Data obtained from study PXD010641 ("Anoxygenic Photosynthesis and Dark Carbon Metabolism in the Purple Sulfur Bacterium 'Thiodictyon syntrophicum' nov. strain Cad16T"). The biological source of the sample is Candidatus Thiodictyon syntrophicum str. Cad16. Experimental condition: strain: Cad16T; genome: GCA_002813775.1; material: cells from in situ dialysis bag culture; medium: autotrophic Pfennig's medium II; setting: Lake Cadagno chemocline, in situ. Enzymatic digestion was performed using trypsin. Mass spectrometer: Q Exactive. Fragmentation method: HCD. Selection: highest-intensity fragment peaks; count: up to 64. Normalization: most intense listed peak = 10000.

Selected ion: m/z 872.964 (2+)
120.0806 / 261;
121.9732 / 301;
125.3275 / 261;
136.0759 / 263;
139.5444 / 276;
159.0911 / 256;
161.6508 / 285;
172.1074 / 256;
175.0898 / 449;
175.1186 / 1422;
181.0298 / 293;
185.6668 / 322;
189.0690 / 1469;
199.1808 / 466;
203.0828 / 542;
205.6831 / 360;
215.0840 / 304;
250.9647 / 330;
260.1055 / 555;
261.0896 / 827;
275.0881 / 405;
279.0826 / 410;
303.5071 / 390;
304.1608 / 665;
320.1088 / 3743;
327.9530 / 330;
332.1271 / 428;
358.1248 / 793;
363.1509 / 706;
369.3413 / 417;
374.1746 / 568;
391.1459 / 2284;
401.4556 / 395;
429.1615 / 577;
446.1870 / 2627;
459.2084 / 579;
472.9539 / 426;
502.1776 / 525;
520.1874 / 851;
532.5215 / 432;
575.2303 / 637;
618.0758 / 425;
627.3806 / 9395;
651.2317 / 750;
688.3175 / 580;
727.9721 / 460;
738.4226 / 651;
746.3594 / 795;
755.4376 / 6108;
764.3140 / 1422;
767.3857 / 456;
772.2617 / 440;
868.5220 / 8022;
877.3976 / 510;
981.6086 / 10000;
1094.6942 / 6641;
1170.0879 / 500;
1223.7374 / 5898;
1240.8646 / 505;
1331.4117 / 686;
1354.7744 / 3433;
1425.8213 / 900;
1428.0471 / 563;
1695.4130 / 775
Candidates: {"MGMAMEIILQPIIER": "very high"}
Modified residues: none | Calculated mass: 1743.9086 Da | Backbone bonds with an ion: 11 of 14 | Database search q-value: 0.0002 | Species: Candidatus Thiodictyon | Observed mass: 1743.913 Da | Order taken from the database: M1-G2, P11-I13
Explained peaks: 175.0898 is internal-MA-CO; 175.1186 is y1; 189.0690 is b2; 203.0828 is internal-MA; 260.1055 is internal-GMA; 261.0896 is internal-ME; 304.1608 is y2; 320.1088 is b3; 332.1271 is internal-AME; 363.1509 is a4; 374.1746 is internal-MEI; 391.1459 is b4; 627.3806 is y5; 651.2317 is b6; 755.4376 is y6; 764.3140 is b7; 868.5220 is y7; 877.3976 is b8; 981.6086 is y8; 1094.6942 is y9; 1223.7374 is y10; 1354.7744 is y11; 1425.8213 is y12